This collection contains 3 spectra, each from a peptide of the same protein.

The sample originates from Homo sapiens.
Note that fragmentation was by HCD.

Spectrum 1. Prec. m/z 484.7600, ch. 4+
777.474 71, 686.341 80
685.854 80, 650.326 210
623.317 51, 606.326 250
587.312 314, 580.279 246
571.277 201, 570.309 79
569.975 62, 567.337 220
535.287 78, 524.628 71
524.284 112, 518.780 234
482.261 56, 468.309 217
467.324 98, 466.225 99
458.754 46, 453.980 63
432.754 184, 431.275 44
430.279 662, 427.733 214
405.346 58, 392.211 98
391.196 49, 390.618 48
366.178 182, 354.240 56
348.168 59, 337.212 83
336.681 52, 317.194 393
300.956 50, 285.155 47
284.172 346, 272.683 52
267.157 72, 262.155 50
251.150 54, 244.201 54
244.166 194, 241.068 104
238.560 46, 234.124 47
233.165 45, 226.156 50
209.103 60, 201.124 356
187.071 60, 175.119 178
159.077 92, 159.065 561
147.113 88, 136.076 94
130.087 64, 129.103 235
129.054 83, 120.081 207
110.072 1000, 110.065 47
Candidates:
#1 DLHAVNIHGDSPLHIAAR (confidence 0.99)
Ion assignments:
immonium H	110.072
y(1)	175.119
a(2)	201.124
int(HA)	209.103
int(LH)	251.150
y(5)²⁺	284.172
int(AVN)	285.155
y(3)	317.194
b(3)-H2O	348.168
b(3)	366.178
y(16)⁴⁺	427.733
y(4)	430.279
y(8)²⁺	432.754
y(10)²⁺	518.780
y(15)³⁺	524.284
y(5)	567.337
y(16)³⁺	569.975
y(16)³⁺ 13C	570.309
b(11)-H2O²⁺	571.277
b(11)²⁺	580.279
y(11)²⁺	587.312
b(6)	650.326
y(7)	777.474

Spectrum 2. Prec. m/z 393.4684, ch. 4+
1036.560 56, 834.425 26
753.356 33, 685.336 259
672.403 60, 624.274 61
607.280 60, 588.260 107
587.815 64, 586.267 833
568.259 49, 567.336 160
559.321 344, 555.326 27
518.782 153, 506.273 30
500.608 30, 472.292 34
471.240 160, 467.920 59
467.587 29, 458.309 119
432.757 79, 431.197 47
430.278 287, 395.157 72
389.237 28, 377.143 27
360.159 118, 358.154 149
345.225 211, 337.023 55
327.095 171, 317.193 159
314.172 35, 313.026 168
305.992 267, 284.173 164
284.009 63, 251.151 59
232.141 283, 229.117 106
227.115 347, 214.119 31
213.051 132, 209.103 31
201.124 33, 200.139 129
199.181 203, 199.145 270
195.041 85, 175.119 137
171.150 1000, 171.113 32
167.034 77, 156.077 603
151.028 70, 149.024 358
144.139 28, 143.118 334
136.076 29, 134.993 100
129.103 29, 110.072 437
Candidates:
#1 AVNIHGDSPLHIAAR (confidence 0.99)
Ion assignments:
immonium H	110.072
a(2)	143.118
b(2)	171.113
y(1)	175.119
y(5)²⁺	284.173
y(3)	317.193
y(7)²⁺	389.237
y(4)	430.278
y(8)²⁺	432.757
y(13)³⁺	467.587
y(14)³⁺	500.608
y(10)²⁺	518.782
y(5)	567.336
y(10)	1036.560

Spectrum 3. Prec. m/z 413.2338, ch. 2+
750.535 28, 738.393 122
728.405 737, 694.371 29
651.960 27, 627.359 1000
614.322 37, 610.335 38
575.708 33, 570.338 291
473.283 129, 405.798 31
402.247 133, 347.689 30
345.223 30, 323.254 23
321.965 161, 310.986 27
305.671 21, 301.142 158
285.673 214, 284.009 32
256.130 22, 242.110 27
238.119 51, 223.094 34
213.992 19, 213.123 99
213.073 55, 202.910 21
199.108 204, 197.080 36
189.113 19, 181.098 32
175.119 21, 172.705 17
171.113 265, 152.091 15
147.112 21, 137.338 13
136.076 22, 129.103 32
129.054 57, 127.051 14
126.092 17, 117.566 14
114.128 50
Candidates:
#1 PTGPAGLGR (confidence 0.99)
Ion assignments:
a(2)	171.113
y(1)	175.119
b(2)-H2O	181.098
b(2)	199.108
b(3)-H2O	238.119
b(3)	256.130
y(6)²⁺	285.673
y(7)-NH3²⁺	305.671
y(3)	345.223
y(4)	402.247
y(5)	473.283
y(6)	570.338
y(7)-NH3	610.335
y(7)	627.359
y(8)	728.405

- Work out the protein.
  Histone-lysine N-methyltransferase EHMT1 (EHMT1, Q9H9B1).

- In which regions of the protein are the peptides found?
  PTGPAGLGR (698-706), DLHAVNIHGDSPLHIAAR (931-948), AVNIHGDSPLHIAAR (934-948).

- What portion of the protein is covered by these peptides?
  27/1298 residues (2%).